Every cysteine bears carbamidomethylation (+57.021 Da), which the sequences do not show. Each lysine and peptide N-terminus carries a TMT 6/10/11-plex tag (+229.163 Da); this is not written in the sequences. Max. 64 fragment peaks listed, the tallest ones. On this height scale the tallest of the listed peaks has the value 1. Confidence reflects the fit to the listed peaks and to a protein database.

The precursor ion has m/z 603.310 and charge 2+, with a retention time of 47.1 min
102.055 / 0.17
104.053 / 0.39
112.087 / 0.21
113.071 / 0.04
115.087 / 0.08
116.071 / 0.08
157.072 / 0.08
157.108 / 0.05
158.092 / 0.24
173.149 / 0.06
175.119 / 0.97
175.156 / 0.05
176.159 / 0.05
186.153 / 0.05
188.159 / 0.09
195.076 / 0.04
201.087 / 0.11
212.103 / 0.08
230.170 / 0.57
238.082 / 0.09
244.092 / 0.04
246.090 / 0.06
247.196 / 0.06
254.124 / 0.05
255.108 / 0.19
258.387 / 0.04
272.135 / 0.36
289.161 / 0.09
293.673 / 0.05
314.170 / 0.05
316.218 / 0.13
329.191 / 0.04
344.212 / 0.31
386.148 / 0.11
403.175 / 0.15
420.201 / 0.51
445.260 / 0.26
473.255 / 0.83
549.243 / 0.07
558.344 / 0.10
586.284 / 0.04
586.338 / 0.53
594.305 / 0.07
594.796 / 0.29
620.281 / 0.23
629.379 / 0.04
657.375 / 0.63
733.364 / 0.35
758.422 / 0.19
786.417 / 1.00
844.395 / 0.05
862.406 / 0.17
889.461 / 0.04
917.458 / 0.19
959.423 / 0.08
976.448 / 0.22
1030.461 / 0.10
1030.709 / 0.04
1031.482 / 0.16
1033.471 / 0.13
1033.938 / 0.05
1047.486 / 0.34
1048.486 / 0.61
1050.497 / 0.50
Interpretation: NEIAEMNR
Conf.: almost certain, 99%
Alternative assignments: nothing close
Elemental formula: C46[13C]4H85N14[15N]O17S
Calculated mass: 1204.6073 Da
Share of listed intensity explained: 72%
Bond coverage: 7 of 7
From protein: Keratin, type II cytoskeletal 7 (Krt7, Q9DCV7)
Protein's organism: Mus musculus
Measured neutral mass: 1204.605 Da
Peaks accounted for: {"imm E": 102.055, "imm M": 104.053, "imm R-NH3": 112.087, "y(1)-H2O+": 157.108, "y(1)-NH3+": 158.092, "y(1)+": 175.119, "int(AE)": 201.087, "whole tag": 230.170, "int(MN)": 246.090, "y(2)-NH3+": 272.135, "y(2)+": 289.161, "int(EIA)": 314.170, "a(1)+": 316.218, "b(1)+": 344.212, "y(3)-NH3+": 403.175, "y(3)+": 420.201, "a(2)+": 445.260, "b(2)+": 473.255, "y(4)+": 549.243, "a(3)+": 558.344, "b(3)+": 586.338, "precursor-H2O++": 594.305, "precursor-NH3++": 594.796, "y(5)+": 620.281, "a(4)+": 629.379, "b(4)+": 657.375, "y(6)+": 733.364, "a(5)+": 758.422, "b(5)+": 786.417, "y(7)-H2O+": 844.395, "y(7)+": 862.406, "a(6)+": 889.461, "b(6)+": 917.458}

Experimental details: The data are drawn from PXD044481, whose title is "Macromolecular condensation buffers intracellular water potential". The biological material was derived from Mus musculus. Recorded for this sample: material: primary lung fibroblasts; tmt channels: control, hypoosmotic, hyperosmotic, low temperature, high temperature (duplicates) mixed in one run. Proteins were cut into peptides with trypsin. The measurements used Q Exactive as the mass spectrometer and HCD for fragmentation.